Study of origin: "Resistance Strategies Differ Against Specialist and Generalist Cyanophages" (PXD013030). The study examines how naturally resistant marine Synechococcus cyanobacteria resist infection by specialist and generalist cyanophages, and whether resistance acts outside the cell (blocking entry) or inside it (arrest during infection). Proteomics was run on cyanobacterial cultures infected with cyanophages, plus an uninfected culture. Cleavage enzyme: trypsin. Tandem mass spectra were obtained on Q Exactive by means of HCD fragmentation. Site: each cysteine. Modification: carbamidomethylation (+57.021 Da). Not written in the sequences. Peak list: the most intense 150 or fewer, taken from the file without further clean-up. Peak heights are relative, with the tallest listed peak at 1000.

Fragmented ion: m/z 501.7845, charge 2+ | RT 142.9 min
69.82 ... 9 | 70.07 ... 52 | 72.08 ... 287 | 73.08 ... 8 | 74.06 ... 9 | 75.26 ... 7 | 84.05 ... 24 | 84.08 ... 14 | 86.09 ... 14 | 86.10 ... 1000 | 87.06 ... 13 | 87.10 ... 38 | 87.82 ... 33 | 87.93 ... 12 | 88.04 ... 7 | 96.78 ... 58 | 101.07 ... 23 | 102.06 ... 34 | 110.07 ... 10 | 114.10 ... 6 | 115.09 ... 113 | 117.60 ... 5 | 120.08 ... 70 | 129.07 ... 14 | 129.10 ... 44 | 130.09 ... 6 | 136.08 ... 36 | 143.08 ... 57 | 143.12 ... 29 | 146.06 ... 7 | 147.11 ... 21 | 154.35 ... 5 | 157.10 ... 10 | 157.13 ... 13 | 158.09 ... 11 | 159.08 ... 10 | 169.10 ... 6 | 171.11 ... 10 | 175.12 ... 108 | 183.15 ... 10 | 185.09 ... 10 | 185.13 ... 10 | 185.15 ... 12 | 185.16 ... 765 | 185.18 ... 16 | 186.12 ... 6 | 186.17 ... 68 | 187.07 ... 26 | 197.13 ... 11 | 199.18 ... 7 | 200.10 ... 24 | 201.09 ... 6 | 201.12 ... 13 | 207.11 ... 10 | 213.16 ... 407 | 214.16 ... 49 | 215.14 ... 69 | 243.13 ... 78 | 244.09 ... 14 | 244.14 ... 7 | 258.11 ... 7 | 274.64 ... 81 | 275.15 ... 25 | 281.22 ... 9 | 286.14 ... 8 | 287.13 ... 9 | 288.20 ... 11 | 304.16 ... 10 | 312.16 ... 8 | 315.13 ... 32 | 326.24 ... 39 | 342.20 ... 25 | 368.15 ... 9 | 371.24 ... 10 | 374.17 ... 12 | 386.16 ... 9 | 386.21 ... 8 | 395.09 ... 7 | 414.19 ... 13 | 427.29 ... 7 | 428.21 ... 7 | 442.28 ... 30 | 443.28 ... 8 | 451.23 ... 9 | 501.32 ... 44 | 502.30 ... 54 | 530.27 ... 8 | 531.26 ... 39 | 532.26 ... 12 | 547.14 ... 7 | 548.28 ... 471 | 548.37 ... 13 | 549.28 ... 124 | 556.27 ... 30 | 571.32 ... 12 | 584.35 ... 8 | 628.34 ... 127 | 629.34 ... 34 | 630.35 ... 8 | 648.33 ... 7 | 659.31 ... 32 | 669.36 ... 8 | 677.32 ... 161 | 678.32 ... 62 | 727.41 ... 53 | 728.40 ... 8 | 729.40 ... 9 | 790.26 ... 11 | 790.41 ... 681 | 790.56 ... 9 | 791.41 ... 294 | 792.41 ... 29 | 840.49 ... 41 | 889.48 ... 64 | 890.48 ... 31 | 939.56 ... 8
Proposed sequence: IVLEPFER
Posterior probability: 99%
Chemical formula: C47H75N11O13
Theoretical neutral mass: 1001.5546 Da
Error: -0.1 ppm
Share of listed intensity explained: 79%
Fragment annotation:
ion	m/z
y1 +R	175.12
y2 +E	304.16
y3 +F	451.23
y4 +P	548.28
y4²⁺	274.64
y5 +E	677.32
y6 +L	790.41
y7 +V	889.48
b2 +IV	213.16
b3 +L	326.24
y1-NH3	158.09
y2-NH3	287.13
y4-H2O	530.27
y4-NH3	531.26
y5-H2O	659.31
a2	185.16
int(LE-CO)	215.14
int(LE)	243.13
int(VLE)	342.20
int(EPF)	374.17
imm. P	70.07
imm. V	72.08
imm. E-H2O	84.05
imm. L/I	86.10
imm. E	102.06
imm. F	120.08
imm. V+i	73.08
imm. L/I+i	87.10
a2+i	186.17
b2+i	214.16
int(LE)+i	244.14
y4²⁺+i	275.15
y4-NH3+i	532.26
y4+i	549.28
y5+i	678.32
y6+i	791.41
y6+2i	792.41
y7+i	890.48